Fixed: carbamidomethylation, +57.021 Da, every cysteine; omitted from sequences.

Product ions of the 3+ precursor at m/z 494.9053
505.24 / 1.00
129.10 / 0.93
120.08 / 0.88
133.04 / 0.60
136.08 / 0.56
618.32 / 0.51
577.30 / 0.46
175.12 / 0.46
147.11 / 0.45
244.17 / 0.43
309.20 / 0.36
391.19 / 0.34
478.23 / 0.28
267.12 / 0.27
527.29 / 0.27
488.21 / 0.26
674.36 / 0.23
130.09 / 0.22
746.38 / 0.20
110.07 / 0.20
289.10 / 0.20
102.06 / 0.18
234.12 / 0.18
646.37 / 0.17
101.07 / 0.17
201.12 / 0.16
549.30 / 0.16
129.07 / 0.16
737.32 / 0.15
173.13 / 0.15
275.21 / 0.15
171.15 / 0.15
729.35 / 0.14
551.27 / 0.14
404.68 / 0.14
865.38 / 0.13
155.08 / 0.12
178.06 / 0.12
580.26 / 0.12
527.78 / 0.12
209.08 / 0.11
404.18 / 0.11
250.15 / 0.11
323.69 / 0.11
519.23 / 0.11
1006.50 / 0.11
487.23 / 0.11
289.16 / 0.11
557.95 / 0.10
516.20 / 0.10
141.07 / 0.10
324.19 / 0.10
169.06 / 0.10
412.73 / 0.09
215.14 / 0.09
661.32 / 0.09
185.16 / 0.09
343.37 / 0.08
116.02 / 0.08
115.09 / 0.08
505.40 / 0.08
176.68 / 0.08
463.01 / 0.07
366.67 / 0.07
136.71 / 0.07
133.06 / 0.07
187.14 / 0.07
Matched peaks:
| m/z | ion |
|---|---|
| 101.07 | Imm-Q |
| 102.06 | Imm-E |
| 133.04 | Imm-C(cam) |
| 136.08 | Imm-Y |
| 175.12 | y1 |
| 391.19 | y3 |
| 478.23 | b4 |
| 487.23 | y4-H2O |
| 488.21 | y4-NH3 |
| 505.24 | y4 |
| 549.30 | a5 |
| 577.30 | b5 |
| 618.32 | y5 |
| 729.35 | y6-NH3 |
| 737.32 | b6 |
| 746.38 | y6 |
Assignment: KYDAVCQINSER
Posterior probability: 99%
Other possibilities: none
PTMs: only the fixed ones | Formula: C61H99N19O22S | Calculated monoisotopic mass: 1481.6933 Da | Precursor error: +0.5 ppm | Explained intensity: 39% | Backbone bonds with an ion: 7 of 11 | From protein: Dystonin (Dst, Q91ZU6) | Location: 5739-5750 | Precursor neutral mass: 1481.694 Da

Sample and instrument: The sample was obtained from Mus musculus. The sample: strain: E14 mouse embryonic stem cells; material: cell lysate; genotype: stable expression of human PADI4; extract: cyclic peptide pull-down. enzyme=trypsin. Instrument = Q Exactive; fragmentation = HCD.